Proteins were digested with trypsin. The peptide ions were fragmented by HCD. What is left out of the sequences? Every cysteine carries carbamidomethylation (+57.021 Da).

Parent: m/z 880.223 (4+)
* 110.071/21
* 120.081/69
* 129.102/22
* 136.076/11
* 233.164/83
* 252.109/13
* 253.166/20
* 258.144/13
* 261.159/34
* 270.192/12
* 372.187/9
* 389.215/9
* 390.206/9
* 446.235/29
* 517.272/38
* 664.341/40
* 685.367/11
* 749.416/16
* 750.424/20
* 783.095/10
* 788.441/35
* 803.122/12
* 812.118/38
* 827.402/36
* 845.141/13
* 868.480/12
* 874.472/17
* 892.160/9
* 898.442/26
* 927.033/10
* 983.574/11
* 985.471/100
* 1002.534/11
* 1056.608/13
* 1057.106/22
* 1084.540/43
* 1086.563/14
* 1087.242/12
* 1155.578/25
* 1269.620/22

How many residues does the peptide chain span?
It contains 30 residues.

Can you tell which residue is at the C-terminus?
Residue: lysine (K).

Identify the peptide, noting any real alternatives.
FLEENKIKVMHKQLLLFHNAVSAYFAGNQK
Match probability: 99%

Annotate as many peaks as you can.
110.071	Imm-H
120.081	Imm-F
129.102	y(1)-18
136.076	Imm-Y
233.164	a(2)
252.109	int. HN
258.144	y(2)-17
261.159	b(2)
372.187	int. ENK
389.215	y(3)
390.206	b(3)
446.235	y(4)
517.272	y(5)
664.341	y(6)
685.367	b(11)^2+
749.416	b(12)^2+
750.424	b(18)^3+
788.441	b(19)^3+
812.118	b(20)^3+
827.402	y(7)
845.141	b(21)^3+
874.472	b(7)
898.442	y(8)
985.471	y(9)
1056.608	b(17)^2+
1057.106	b(17)^2+ isotope
1084.540	y(10)
1155.578	y(11)
1269.620	y(12)

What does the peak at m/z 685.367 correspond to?
That's b(11)^2+ at m/z 685.367, in other words the first 11 residues (FLEENKIKVMH), charge 2+.

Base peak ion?
Identity of m/z 985.471: y(9) - the last 9 residues (SAYFAGNQK), charge 1+.